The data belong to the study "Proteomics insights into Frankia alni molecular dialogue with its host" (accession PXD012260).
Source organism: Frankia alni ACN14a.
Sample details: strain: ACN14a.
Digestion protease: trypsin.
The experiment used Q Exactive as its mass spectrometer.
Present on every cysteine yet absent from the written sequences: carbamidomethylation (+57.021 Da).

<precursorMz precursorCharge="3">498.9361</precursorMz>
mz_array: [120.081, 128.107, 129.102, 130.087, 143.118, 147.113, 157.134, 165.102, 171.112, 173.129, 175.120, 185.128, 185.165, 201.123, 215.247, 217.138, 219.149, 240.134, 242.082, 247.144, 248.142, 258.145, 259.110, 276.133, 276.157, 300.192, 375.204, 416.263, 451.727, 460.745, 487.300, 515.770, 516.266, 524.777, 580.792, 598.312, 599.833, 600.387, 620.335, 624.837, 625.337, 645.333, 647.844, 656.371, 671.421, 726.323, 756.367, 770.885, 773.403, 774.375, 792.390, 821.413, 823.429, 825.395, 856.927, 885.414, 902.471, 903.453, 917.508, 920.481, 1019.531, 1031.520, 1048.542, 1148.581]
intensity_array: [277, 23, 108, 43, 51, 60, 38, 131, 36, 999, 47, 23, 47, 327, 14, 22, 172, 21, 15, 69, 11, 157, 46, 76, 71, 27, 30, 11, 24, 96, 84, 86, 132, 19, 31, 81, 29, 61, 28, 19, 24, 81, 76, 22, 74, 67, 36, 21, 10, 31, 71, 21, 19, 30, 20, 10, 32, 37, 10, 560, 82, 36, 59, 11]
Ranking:
1) SLVFQPYRLDEK, probability 99%
Monoisotopic mass: 1493.7878 Da; Protein match: Ornithine carbamoyltransferase (argF, Q0RFB0); Position in protein: 242-253; Observed mass: 1493.786 Da; Order not shown by the fragments: S1-L2, Y7-D10
Fragment matches:
  120.081 imm F
  129.102 y1-H2O+
  130.087 y1-NH3+
  147.113 y1+
  173.129 a2+
  201.123 b2+
  219.149 VF-CO internal
  247.144 VF internal
  258.145 y2-H2O+
  276.133 FQ internal
  276.157 y2+
  300.192 b3+
  375.204 VFQ internal
  460.745 y7++
  515.770 y8-H2O++
  516.266 y8-NH3++
  524.777 y8++
  598.312 y9++
  645.333 PYRLD internal
  647.844 y10++
  774.375 PYRLDE internal
  823.429 y6+
  902.471 y7-H2O+
  903.453 y7-NH3+
  920.481 y7+
  1031.520 y8-NH3+
  1048.542 y8+